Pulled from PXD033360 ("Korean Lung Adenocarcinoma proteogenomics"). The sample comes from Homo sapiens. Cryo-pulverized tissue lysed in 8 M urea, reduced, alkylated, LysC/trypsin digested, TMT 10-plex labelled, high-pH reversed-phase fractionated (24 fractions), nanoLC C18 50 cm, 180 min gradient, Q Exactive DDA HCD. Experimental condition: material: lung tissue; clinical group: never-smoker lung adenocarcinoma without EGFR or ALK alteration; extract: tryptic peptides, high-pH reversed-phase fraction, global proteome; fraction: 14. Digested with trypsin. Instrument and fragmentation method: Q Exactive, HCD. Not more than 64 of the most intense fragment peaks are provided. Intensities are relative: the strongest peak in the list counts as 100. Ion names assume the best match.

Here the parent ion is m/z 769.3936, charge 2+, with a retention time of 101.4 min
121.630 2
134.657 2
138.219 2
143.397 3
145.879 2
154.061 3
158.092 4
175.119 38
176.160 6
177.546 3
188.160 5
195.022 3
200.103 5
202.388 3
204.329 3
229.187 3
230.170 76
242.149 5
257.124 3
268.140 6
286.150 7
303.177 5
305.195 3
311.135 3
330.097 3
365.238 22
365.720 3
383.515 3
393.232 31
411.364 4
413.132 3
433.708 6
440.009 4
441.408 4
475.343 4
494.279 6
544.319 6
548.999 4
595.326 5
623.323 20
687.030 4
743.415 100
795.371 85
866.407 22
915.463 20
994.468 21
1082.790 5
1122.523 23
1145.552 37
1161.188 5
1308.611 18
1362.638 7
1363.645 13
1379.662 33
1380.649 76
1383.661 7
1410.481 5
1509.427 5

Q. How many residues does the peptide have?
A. It contains 11 residues.

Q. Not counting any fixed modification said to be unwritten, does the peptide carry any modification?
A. Yes, the peptide has a TMT 6/10/11-plex tag on the N-terminus.

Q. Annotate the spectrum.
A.
- y1 +R, 175.119
- y2 +Q, 303.177
- y4 +QL, 544.319
- y6 +AQ, 743.415
- y8 +GD, 915.463
- y10 +TE, 1145.552
- b1 +(tmt)-Y, 393.232
- b2 +T, 494.279
- b3 +E, 623.323
- b5 +GD, 795.371
- b6 +A, 866.407
- b7 +Q, 994.468
- b8 +Q, 1122.523
- y1-NH3, 158.092
- y2-NH3, 286.150
- a1, 365.238
- a3, 595.326
- AQ internal, 200.103
- QL internal, 242.149
- QQ internal, 257.124
- intact tag, 230.170

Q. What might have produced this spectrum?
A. (tmt)-YTEGDAQQLQR - 0.99